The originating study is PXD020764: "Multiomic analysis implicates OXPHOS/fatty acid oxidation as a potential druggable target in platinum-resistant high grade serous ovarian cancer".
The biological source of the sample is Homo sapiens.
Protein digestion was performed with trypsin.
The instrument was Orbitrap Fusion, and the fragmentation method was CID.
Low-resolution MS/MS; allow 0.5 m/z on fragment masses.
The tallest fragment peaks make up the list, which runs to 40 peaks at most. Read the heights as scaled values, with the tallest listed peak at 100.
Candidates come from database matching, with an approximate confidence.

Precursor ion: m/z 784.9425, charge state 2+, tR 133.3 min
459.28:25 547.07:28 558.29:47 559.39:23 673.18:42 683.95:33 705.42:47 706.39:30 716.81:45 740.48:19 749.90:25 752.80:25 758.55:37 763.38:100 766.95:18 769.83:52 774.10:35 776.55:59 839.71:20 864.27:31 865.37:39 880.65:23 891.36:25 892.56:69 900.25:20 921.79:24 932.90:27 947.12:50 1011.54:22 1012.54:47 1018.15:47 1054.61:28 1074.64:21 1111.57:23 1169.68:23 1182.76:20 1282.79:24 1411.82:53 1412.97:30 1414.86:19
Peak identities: 864.27 [y6]; 1011.54 [y7 +F]; 1282.79 [y10 +TAV]; 459.28 [b3 +(tmt)-GTA]; 558.29 [b4 +V]; 705.42 [b5 +F]; 891.36 [b6 +W]; 1054.61 [b7 +Y]; 559.39 [b4 iso1]
Candidate sequences:
  (tmt)-GTAVFWYNLLR (confidence 0.99)
Error: -0.6 ppm
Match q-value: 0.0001
Protein: Prolyl 4-hydroxylase subunit alpha-2 (P4HA2, O15460)
Position in protein: 481-491
Measured neutral mass: 1567.870 Da